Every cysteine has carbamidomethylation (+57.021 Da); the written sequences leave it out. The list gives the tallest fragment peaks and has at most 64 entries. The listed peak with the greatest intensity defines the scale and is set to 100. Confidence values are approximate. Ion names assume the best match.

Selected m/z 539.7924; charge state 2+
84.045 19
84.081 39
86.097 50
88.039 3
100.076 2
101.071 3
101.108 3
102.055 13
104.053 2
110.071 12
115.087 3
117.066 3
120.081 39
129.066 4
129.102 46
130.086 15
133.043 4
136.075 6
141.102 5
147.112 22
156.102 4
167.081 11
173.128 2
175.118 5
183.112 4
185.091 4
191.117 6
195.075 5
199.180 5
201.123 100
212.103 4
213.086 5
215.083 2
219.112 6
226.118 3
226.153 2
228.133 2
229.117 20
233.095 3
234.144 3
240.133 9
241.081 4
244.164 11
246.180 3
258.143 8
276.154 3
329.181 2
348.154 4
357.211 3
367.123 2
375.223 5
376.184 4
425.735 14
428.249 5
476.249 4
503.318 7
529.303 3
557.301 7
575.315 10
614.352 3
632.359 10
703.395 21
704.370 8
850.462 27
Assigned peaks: 147.112 is y1+, 276.154 is y2+, 375.223 is y3+, 503.318 is y4+, 632.359 is y5+, 703.395 is y6+, 850.462 is y7+, 425.735 is y7++, 229.117 is b2+, 376.184 is b3+, 129.102 is y1-H2O+, 130.086 is y1-NH3+, 258.143 is y2-H2O+, 357.211 is y3-H2O+, 614.352 is y5-H2O+, 88.039 is a1+, 201.123 is a2+, 191.117 is FA-CO internal, 219.112 is FA internal, 329.181 is AEK internal, 348.154 is FAE internal, 428.249 is AEKV internal, 476.249 is FAEK internal, 84.045 is E-H2O immonium, 84.081 is K-NH3 immonium, 86.097 is L/I immonium, 101.108 is K immonium, 102.055 is E immonium, 120.081 is F immonium
Shortlist:
1. DIFAEKVEK [99%]
Modified residues: none
Formula: C49H79N11O16
Calculated monoisotopic mass: 1077.5706 Da
Precursor mass error: -0.4 ppm
Explained intensity: 75%
Protein match: Large ribosomal subunit protein eL6 (AaeL_AAEL008188, A0A1S4FIP1)
Location: 204-212
Observed mass: 1077.570 Da

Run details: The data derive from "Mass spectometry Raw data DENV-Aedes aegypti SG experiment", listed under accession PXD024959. Species in the dataset: Aedes aegypti and Dengue virus. The study looks for Aedes aegypti salivary gland proteins that bind dengue virus particles. Sucrose-purified DENV2 virions were incubated with or without salivary gland extract, re-purified on a sucrose gradient and analysed by LC-MS/MS in three biological replicates. Candidate binders were then tested by RNAi in cells and mosquitoes. Digestion: trypsin.